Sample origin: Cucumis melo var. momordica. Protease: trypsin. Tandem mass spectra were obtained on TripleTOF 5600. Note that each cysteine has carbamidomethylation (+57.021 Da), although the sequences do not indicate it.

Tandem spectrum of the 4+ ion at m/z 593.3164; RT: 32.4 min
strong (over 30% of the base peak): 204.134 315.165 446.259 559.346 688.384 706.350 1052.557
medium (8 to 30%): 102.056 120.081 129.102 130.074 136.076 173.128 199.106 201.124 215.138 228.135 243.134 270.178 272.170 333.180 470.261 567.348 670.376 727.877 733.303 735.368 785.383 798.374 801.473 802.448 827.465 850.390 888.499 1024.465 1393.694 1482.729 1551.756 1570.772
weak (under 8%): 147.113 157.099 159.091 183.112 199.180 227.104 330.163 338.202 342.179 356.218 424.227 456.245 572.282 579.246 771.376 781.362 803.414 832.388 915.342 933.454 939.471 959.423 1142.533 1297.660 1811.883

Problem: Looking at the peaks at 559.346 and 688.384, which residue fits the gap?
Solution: With a residue mass of 129.043, glutamate (E) matches the gap of 129.038.

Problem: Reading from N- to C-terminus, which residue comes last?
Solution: That is lysine (K).

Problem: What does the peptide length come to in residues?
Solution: It contains 24 residues.

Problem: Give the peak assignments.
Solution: {"147.11": "y1", "204.13": "y2", "333.18": "y3", "446.26": "y4", "559.35": "y5", "688.38": "y6", "801.47": "y7", "888.50": "y8", "157.10": "b2", "270.18": "b3", "456.25": "b5", "939.47": "b9", "1052.56": "b10", "1297.66": "b13", "706.35": "b15 2+", "1482.73": "b16", "785.38": "b17 2+", "1811.88": "b19", "315.17": "y3-H2O", "670.38": "y6-H2O", "1393.69": "b15-H2O", "1551.76": "b17-H2O", "129.10": "a2", "173.13": "int IS-CO", "183.11": "int IS-H2O", "201.12": "int IS", "215.14": "int LE-CO", "243.13": "int LE", "330.16": "int SLE", "356.22": "int LEL", "102.06": "imm(E)"}

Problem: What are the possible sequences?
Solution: VGLADKMSHISTGGGASLELLEGK [high, 99%]

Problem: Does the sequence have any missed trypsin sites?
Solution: The number of missed sites is 1: after K6.